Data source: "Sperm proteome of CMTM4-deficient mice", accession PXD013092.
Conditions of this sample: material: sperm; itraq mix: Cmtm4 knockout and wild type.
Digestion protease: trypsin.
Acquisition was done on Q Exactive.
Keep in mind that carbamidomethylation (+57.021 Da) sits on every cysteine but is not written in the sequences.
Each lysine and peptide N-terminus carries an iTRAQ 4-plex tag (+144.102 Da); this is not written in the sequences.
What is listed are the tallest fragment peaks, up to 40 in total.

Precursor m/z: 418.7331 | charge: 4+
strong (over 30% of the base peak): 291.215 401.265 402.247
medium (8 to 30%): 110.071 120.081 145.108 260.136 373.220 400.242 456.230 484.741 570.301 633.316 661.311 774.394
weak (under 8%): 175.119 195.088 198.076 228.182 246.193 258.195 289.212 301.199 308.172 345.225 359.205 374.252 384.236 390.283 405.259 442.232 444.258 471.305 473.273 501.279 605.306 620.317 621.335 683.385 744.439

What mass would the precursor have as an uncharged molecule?
M = (m/z − 1.00728) × 4 = 1670.903 Da.

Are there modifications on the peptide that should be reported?
No.

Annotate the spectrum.
y1 (291.215), y2 (390.283), b1 (260.136), b2 (373.220), b3 (444.258), b4 (501.279), b5 (661.311), b6 (774.394), b7^2+ (456.230), b8^2+ (484.741), y6-17 (744.439), a2 (345.225), a5 (633.316), int HG (195.088), int IHG (308.172), Imm-H (110.071), whole tag (145.108)

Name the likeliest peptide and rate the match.
DLAGCIHGLSNVK
Probability: 99%
Competing matches: none close